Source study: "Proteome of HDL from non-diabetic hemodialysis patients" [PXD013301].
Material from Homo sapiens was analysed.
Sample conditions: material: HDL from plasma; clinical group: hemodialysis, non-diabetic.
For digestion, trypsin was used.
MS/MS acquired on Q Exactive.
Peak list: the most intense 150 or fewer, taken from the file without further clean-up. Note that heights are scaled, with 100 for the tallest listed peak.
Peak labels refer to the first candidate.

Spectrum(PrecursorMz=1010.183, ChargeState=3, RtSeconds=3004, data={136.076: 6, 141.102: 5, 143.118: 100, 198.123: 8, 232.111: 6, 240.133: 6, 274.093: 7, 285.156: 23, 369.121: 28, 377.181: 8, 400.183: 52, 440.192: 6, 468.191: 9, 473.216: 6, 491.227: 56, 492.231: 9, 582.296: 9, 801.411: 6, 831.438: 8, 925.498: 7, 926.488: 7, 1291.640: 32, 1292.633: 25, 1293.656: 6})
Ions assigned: 491.227 -> y4; 831.438 -> y7; 1291.640 -> y11; 285.156 -> b2; 400.183 -> b3; 926.488 -> b8; 473.216 -> y4-18; 143.118 -> a1; 492.231 -> y4 iso1; 1292.633 -> y11 iso1
Peptide candidates:
1) (cam)-LNDLNSVLVMPTFHVPFTDLQVPSC(cam)K (confidence 0.40)
Observed mass: 3027.527 Da